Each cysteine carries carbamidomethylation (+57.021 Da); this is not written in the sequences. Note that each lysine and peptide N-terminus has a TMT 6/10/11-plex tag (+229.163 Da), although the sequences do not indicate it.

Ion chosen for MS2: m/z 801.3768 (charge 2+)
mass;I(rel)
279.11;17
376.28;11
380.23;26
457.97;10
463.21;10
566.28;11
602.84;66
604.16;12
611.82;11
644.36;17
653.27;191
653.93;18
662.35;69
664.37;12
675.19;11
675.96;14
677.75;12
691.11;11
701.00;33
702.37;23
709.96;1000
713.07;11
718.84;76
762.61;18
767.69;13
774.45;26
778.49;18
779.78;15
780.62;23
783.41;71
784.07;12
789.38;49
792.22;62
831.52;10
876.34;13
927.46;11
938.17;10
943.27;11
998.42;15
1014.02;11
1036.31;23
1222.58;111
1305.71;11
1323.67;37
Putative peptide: DCVANSCSVTLF [strong]
Modifications: only the fixed ones
Molecular formula: C64[13C]4H109N16[15N]O23S2
Calculated mass: 1600.7428 Da
Mass error: -2.4 ppm
Intensity explained: 11%
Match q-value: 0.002
Precursor neutral mass: 1600.739 Da
Cleavage: one end was not made by the enzyme
Residues whose order the peaks leave open: D1-N5, S6-C7, S8-V9, L11-F12
Explained peaks:
380.23  y3
566.28  y5
789.38  b5
1036.31  b7
1222.58  b9
1323.67  b10

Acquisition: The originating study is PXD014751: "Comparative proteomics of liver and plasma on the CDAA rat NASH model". The sample was prepared from Rattus norvegicus. The sample: strain: Han Wistar (RjHan:WI); time: 12 weeks on diet; diet: CDAA and CSAA animals mixed in one TMT plex. The peptides result from digestion with trypsin. Setup: Orbitrap Fusion Lumos, CID. Fragment tolerance: 0.5 m/z.